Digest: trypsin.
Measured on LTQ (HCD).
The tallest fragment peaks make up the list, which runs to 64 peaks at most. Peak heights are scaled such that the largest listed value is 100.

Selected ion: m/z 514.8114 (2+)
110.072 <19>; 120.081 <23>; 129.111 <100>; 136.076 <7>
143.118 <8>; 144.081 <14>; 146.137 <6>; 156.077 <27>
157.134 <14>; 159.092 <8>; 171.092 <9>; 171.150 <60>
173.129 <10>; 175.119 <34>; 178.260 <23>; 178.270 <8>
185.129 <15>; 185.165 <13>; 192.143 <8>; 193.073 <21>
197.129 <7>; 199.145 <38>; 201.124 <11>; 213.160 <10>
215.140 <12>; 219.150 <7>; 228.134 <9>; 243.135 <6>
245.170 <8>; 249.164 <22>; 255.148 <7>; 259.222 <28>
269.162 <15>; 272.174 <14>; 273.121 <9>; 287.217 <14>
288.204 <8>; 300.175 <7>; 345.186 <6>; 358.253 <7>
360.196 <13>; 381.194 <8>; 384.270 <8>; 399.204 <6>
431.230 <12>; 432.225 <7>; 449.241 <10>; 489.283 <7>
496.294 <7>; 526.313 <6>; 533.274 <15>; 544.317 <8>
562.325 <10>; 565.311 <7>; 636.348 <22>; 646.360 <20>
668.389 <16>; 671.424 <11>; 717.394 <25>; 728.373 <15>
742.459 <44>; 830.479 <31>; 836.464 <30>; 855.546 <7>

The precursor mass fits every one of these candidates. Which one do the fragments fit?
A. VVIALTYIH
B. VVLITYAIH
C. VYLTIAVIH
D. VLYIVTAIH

VVIALTYIH (A). Matched b and y ions by option: 8 for A, 5 for B, 2 for C and 3 for D.

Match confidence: firm, 99%
Fragment ions:
y(1) +H 156.08
y(2) +I 269.16
y(3) +Y 432.23
y(4) +T 533.27
y(5) +L 646.36
y(6) +A 717.39
y(7) +I 830.48
b(2) +VV 199.15
b(7)-H2O 742.46
a(2) 171.15
internal-ALTY 449.24
imm. H 110.07
imm. Y 136.08